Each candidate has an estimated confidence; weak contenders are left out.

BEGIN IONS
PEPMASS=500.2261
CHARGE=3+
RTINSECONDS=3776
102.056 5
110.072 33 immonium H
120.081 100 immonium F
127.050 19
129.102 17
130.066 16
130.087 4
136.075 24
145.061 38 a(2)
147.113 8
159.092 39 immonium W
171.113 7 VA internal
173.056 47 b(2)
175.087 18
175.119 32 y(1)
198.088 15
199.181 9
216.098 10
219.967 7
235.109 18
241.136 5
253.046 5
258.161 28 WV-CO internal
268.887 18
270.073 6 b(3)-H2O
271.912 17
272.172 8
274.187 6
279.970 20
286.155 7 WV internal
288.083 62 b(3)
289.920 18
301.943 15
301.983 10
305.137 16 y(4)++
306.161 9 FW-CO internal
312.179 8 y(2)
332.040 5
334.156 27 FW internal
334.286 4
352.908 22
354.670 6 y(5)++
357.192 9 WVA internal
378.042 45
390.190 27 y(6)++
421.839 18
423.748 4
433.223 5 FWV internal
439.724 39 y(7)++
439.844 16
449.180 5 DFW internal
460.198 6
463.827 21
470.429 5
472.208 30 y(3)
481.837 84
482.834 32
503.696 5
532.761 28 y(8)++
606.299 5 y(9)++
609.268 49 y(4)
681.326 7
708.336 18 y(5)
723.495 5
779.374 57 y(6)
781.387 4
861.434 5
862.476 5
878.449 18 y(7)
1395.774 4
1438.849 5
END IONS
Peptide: DGDFWVAVHC(cam)HR - 99%
Molecular formula: C66H91N21O18S
Mass error: -0.5 ppm
Share of listed intensity explained: 56%
Cleavages seen: 10 of 11

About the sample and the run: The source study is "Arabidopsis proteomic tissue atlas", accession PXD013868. The sample was taken from Arabidopsis thaliana. Sample conditions: strain: Columbia-0; genotype: wild type. The proteins had been digested by trypsin. Which instrument and fragmentation? Q Exactive HF and HCD.